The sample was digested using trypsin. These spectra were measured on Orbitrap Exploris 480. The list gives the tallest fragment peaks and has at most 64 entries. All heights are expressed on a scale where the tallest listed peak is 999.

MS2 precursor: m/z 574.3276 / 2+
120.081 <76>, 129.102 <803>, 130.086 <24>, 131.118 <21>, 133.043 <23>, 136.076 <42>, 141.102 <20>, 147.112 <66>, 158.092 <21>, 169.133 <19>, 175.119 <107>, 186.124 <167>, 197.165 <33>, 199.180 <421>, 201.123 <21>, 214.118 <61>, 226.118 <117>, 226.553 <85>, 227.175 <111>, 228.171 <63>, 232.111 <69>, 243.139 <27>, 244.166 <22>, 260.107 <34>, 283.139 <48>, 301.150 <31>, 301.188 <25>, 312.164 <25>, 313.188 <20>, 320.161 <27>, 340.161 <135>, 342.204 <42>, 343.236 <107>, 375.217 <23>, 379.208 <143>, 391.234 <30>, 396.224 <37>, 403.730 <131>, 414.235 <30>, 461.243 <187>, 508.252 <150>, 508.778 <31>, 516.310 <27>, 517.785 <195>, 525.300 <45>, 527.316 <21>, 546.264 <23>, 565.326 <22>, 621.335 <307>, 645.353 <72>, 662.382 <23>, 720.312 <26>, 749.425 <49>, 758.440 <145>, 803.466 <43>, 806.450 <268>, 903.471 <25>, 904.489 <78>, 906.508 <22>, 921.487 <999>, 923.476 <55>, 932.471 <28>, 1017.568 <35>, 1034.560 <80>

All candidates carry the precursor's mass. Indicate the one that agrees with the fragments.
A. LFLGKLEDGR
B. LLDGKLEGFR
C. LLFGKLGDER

LLDGKLEGFR, listed as B.

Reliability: 99%
Fragment assignments: {"imm. F": 120.081, "y1-NH3": 158.092, "y1": 175.119, "int. GK": 186.124, "a2": 199.180, "b2": 227.175, "int. DGK": 301.150, "b3": 342.204, "y6(2+)": 375.217, "y3": 379.208, "y7(2+)": 403.730, "int. LDGK": 414.235, "y8(2+)": 461.243, "y4": 508.252, "y9-H2O(2+)": 508.778, "y9(2+)": 517.785, "b5": 527.316, "prec-H2O(2+)": 565.326, "y5": 621.335, "y6": 749.425, "y7": 806.450, "y8-H2O": 903.471, "y8": 921.487, "y9": 1034.560}